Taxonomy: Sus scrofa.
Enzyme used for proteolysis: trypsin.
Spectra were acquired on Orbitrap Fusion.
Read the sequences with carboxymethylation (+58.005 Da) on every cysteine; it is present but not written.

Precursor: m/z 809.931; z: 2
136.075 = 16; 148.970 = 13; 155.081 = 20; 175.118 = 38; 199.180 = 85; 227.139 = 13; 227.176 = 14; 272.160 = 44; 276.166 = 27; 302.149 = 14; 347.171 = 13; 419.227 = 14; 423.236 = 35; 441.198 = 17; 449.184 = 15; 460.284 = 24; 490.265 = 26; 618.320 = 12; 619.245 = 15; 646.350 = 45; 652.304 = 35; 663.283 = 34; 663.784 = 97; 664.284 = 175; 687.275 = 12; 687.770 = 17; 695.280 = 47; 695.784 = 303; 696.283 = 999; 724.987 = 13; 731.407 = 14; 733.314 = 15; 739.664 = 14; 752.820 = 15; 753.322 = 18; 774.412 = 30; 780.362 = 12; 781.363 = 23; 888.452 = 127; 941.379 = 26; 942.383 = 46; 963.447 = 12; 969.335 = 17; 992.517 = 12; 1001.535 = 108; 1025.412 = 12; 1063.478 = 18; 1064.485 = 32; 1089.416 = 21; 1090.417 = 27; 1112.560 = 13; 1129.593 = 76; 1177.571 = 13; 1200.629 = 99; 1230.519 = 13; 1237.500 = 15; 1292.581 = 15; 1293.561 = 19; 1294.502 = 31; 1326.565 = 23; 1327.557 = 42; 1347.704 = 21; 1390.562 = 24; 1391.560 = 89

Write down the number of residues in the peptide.
Number of residues: 15.

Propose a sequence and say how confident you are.
SALFAQLNQGEAITR (confidence 99%)

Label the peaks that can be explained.
175.12 → y_1
276.17 → y_2
460.28 → y_4
646.35 → y_6
774.41 → y_7
888.45 → y_8
1001.54 → y_9
1129.59 → y_10
1200.63 → y_11
1347.70 → y_12
272.16 → b_3
419.23 → b_4
490.27 → b_5
618.32 → b_6
731.41 → b_7
1112.56 → y_10-NH3
347.17 → internal FAQ
Probable co-eluting peptide: IIPGFM(ox)CQGGDFTR [z=2] - b_2 227.18, y_3 423.24, y_6 652.30, y_7 780.36, y_8 941.38